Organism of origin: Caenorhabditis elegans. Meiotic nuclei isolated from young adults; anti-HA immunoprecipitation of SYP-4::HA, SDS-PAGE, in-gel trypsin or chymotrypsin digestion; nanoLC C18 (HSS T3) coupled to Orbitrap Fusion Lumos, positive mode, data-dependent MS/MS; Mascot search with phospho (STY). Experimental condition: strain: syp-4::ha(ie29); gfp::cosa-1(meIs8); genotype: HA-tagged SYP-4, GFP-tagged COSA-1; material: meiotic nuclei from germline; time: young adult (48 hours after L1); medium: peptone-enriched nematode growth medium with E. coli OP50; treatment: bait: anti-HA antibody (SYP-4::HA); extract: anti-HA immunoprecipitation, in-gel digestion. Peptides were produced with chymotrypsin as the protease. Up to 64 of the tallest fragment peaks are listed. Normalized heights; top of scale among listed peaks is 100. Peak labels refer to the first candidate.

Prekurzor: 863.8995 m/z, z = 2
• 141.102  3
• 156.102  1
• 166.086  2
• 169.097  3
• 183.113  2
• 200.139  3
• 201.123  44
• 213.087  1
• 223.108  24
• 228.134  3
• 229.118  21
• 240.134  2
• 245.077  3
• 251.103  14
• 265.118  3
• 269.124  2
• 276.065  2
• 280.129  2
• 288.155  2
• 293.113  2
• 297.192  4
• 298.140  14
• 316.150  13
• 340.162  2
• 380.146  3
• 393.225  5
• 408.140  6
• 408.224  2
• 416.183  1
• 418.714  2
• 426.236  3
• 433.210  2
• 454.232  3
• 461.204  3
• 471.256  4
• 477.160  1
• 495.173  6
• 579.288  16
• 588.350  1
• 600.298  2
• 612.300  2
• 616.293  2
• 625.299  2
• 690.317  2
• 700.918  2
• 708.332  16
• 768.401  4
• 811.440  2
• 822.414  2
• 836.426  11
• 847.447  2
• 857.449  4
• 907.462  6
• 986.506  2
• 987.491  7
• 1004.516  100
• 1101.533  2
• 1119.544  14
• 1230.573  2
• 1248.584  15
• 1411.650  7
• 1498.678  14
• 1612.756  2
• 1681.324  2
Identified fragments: 166.09: y1, 393.23: y3, 579.29: y5, 708.33: y6, 836.43: y7, 418.71: y7^2, 907.46: y8, 454.23: y8^2, 1004.52: y9, 1119.54: y10, 1248.58: y11, 1411.65: y12, 1498.68: y13, 229.12: b2, 316.15: b3, 690.32: y6-18, 986.51: y9-18, 987.49: y9-17, 1101.53: y10-18, 1230.57: y11-18, 298.14: b3-18, 461.20: b4-18, 201.12: a2, 288.16: a3, 141.10: internal-PA-28, 169.10: internal-PA, 200.14: internal-AK, 213.09: internal-DP, 223.11: internal-SY-28, 245.08: internal-ED, 251.10: internal-SY, 265.12: internal-YE-28, 293.11: internal-YE, 297.19: internal-PAK, 380.15: internal-SYE, 408.14: internal-YED, 426.24: internal-PAKE, 495.17: internal-SYED, 612.30: internal-PAKEGE
Match: DISYEDPAKEGERAF
Chance of being right: 99%
Other candidates: nothing close
Formula: C75H111N19O28; Calculated monoisotopic mass: 1725.7846 Da; Mass error: -0.1 ppm; Bond coverage: 11 of 14; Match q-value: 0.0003; Order taken from the database: D1-I2, G11-E12, R13-A14